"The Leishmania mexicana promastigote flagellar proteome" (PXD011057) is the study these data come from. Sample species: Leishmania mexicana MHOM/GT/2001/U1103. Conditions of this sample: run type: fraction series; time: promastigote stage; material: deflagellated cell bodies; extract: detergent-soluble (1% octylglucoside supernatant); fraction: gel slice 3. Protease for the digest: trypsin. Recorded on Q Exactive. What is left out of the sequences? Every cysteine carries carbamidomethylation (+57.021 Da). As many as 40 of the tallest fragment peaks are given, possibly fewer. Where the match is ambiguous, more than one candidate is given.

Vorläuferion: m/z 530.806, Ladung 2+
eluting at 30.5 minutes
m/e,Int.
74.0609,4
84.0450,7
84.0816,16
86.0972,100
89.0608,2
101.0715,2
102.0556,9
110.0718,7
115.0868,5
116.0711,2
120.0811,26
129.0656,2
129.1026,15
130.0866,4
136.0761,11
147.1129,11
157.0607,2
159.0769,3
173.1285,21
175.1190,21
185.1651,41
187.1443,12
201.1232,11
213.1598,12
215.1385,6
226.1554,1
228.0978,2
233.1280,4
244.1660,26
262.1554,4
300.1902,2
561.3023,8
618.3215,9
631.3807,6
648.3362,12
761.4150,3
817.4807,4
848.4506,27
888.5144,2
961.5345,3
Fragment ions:
imm(K-NH3): 84.0816
imm(L/I): 86.0972
y1-H2O+: 129.1026
y1-NH3+: 130.0866
imm(Y): 136.0761
y1+: 147.1129
int(LS-CO): 173.1285
a2+: 185.1651
int(LS): 201.1232
b2+: 213.1598
y2-H2O+: 226.1554
y2+: 244.1660
b3+: 300.1902
y5+: 561.3023
y6+: 648.3362
y7+: 761.4150
y8+: 848.4506
y9+: 961.5345
Likeliest peptide: VLSLSGPYPK
Confidence: 99%
PTMs: none; Bond coverage: 7 of 9; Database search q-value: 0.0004; Source protein: 3'-nucleotidase/nuclease (LMXM_30_2310, E9B231); Protein positions: 57-66; Protein's organism: Leishmania mexicana; Neutral mass: 1059.597 Da; Residues the ladder does not order: G6-Y8